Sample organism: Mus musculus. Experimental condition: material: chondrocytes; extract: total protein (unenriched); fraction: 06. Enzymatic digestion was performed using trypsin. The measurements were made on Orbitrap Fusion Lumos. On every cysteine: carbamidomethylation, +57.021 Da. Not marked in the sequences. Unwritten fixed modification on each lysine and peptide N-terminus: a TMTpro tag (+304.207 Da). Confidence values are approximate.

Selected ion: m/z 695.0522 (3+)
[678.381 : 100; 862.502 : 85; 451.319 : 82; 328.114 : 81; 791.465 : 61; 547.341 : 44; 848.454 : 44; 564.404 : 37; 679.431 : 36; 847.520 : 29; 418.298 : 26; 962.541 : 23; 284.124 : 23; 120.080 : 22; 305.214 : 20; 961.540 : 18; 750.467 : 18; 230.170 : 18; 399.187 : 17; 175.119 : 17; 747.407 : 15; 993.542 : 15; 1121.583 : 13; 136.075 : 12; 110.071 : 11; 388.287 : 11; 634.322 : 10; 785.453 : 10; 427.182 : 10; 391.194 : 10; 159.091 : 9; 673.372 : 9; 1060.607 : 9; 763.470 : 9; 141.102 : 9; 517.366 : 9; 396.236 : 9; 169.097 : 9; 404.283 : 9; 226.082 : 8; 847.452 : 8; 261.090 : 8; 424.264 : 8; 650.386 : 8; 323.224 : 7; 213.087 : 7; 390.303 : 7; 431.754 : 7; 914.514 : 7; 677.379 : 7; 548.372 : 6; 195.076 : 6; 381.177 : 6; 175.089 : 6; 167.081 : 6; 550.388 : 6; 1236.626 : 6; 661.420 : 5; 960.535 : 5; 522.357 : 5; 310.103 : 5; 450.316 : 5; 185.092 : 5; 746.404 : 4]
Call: LEMIAMENPADLK, very high
Modified residues: only the fixed ones
Elemental formula: C79[13C]14H157N17[15N]4O27S2
Matched intensity: 56%
Bond coverage: 11 of 12
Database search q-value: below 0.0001
Observed mass: 2082.135 Da
Identified fragments: 451.319 [y1], 564.404 [y2], 679.431 [y3], 750.467 [y4], 847.520 [y5], 424.264 [y5^2], 418.298 [b1], 547.341 [b2], 678.381 [b3], 791.465 [b4], 862.502 [b5], 993.542 [b6], 1236.626 [b8], 661.420 [y3-18], 390.303 [a1], 650.386 [a3], 763.470 [a4], 141.102 [int. PA-28], 169.097 [int. PA], 261.090 [int. EM], 284.124 [int. PAD], 305.214 [whole tag]